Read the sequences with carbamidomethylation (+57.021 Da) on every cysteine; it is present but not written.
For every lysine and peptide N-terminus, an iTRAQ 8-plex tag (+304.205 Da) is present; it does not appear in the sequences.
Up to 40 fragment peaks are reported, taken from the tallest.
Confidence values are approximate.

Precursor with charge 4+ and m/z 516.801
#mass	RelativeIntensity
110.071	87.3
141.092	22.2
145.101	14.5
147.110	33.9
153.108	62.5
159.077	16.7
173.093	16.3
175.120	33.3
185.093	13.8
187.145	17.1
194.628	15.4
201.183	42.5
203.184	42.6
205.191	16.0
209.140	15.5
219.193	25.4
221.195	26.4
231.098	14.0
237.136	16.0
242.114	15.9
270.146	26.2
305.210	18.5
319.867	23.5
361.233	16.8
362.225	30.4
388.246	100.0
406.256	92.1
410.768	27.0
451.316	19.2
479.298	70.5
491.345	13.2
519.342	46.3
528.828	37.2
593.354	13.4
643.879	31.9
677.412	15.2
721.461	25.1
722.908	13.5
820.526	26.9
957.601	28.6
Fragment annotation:
175.120: y1+
721.461: y3+
361.233: y3++
820.526: y4+
410.768: y4++
479.298: y5++
319.867: y5+++
528.828: y6++
593.354: y7++
643.879: y8++
722.908: y10++
406.256: b1+
519.342: b2+
677.412: b4+
491.345: a2+
159.077: internal TG
209.140: internal VH-CO
231.098: internal TE
237.136: internal VH
110.071: H immonium
305.210: cleaved tag
Candidate: TLTGTTEVHVNKR
P(correct): 99%
Next best: none
Formula: C75[13C]14H154N26[15N]2O27; Monoisotopic mass: 2063.1949 Da; Bonds covered: 11 of 12; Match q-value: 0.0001; Precursor neutral mass: 2063.175 Da

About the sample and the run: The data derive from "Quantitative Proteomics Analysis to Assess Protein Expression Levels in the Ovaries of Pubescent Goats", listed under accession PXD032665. The sample comes from Capra hircus. Protease for the digest: trypsin. Spectra from Q Exactive HF.